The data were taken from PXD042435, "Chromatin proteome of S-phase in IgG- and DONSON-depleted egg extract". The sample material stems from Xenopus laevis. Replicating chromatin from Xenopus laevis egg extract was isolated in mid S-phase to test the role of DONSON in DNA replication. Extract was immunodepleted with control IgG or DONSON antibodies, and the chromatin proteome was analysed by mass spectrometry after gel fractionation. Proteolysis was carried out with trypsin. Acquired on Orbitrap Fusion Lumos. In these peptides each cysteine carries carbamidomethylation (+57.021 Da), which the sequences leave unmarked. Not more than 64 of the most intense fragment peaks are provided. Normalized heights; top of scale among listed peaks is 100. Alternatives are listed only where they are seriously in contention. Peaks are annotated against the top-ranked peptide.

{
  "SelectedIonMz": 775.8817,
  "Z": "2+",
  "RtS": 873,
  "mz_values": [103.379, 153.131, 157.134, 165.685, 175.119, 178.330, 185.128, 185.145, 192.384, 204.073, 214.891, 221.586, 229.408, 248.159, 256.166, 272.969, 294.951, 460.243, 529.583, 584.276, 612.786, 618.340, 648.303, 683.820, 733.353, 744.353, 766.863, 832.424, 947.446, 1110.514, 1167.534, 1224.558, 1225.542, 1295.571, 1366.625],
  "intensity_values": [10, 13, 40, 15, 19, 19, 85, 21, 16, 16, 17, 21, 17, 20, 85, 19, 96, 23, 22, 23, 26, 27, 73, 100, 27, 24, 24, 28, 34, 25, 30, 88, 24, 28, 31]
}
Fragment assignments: y1 = 175.12; y5 = 618.34; y6 = 733.35; y7 = 832.42; y8 = 947.45; y9 = 1110.51; y10 = 1167.53; y10²⁺ = 584.28; y11 = 1224.56; y11²⁺ = 612.79; y12²⁺ = 648.30; y13 = 1366.63; y13²⁺ = 683.82; b2 = 185.13; b3 = 256.17; a2 = 157.13; parent-H2O²⁺ = 766.86
Likeliest peptide: ALAAGGYDVDKNNSR (0.99)
PTMs: none | Elemental formula: C64H103N21O24 | Monoisotopic mass: 1549.7485 Da | Precursor mass error: +0.2 ppm | Bonds covered: 10 of 14